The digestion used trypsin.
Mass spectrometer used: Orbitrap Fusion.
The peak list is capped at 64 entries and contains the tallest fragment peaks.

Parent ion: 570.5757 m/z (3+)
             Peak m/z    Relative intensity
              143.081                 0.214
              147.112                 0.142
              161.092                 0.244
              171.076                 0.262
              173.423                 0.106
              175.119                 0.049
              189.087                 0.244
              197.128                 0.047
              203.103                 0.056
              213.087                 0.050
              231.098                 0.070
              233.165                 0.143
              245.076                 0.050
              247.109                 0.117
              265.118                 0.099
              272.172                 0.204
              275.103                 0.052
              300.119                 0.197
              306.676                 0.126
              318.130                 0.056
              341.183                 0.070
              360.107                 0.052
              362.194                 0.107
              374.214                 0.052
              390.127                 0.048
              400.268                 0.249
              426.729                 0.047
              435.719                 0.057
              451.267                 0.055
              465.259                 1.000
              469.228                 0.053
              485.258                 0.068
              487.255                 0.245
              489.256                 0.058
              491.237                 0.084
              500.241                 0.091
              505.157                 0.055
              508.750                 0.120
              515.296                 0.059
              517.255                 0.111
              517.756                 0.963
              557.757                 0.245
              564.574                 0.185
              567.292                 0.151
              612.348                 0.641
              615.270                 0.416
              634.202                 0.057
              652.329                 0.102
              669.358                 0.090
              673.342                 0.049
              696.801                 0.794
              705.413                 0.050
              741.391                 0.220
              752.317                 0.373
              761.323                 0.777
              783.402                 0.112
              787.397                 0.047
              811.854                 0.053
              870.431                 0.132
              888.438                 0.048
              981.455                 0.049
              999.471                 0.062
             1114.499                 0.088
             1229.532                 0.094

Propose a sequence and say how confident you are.
STEYDDEEEPDKPR
Confidence in the match: high
Next best: none in contention

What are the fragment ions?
{"161.092": "a2", "171.076": "b2-H2O", "175.119": "y1", "189.087": "b2", "203.103": "internal TE-CO", "213.087": "internal PD", "231.098": "internal TE", "245.076": "internal DE", "272.172": "y2", "300.119": "b3-H2O", "306.676": "y5++", "318.130": "b3", "341.183": "internal PDK", "360.107": "internal DDE", "362.194": "y6-H2O++", "400.268": "y3", "435.719": "y7++", "491.237": "y8-H2O++", "500.241": "y8++", "515.296": "y4", "557.757": "y9++", "564.574": "parent-H2O+++", "612.348": "y5", "615.270": "y10++", "696.801": "y11++", "741.391": "y6", "752.317": "y12-H2O++", "761.323": "y12++", "811.854": "y13++", "870.431": "y7", "981.455": "y8-H2O", "999.471": "y8", "1114.499": "y9", "1229.532": "y10"}

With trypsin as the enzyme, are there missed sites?
No, none.

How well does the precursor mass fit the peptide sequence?
The calculated m/z comes out at 570.5761, for an error of -0.7 ppm.